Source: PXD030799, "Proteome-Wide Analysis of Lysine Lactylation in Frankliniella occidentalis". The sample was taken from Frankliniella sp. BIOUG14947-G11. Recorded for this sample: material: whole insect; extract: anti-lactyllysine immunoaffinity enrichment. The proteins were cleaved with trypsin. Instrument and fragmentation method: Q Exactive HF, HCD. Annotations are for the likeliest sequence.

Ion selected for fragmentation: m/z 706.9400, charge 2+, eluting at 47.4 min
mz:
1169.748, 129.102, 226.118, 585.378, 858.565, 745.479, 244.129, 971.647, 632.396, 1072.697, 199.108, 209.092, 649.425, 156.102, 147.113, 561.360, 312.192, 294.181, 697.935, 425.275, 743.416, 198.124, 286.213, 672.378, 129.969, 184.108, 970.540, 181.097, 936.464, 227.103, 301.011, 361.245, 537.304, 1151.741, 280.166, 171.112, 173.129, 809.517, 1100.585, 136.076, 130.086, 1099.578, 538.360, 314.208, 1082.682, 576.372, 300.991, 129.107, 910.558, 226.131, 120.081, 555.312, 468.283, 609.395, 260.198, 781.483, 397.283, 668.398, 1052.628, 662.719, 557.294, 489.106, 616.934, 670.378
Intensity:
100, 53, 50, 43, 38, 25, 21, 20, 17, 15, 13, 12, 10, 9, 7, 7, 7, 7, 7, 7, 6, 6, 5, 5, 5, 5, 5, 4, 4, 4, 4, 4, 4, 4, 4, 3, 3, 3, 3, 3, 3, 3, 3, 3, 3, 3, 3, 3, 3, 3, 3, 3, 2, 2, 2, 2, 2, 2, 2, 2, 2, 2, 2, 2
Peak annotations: 147.11: y1 | 260.20: y2 | 361.25: y3 | 561.36: y4 | 632.40: y5 | 745.48: y6 | 858.57: y7 | 971.65: y8 | 1072.70: y9 | 1169.75: y10 | 585.38: y10++ | 649.43: y11++ | 244.13: b2 | 555.31: b5 | 668.40: b6 | 781.48: b7 | 1052.63: b9 | 129.10: y1-H2O | 130.09: y1-NH3 | 1151.74: y10-H2O | 576.37: y10-H2O++ | 226.12: b2-H2O | 227.10: b2-NH3 | 537.30: b5-H2O | 697.94: prec-H2O++ | 171.11: int(PT-CO) | 181.10: int(PT-H2O) | 199.11: int(PT) | 294.18: int(PTI-H2O) | 312.19: int(PTI) | 425.28: int(PTIL) | 538.36: int(PTILL) | 609.40: int(PTILLA)
Best hit: DKPTILLAK(lac)TLK, highly likely
Monoisotopic mass: 1411.8650 Da; Mass error: +0.3 ppm; Matched intensity: 81%; Protein: transketolase (LOC113216888, A0A6J1TID0); Residues: 236-247; Precursor neutral mass: 1411.865 Da; Residues whose order the peaks leave open: none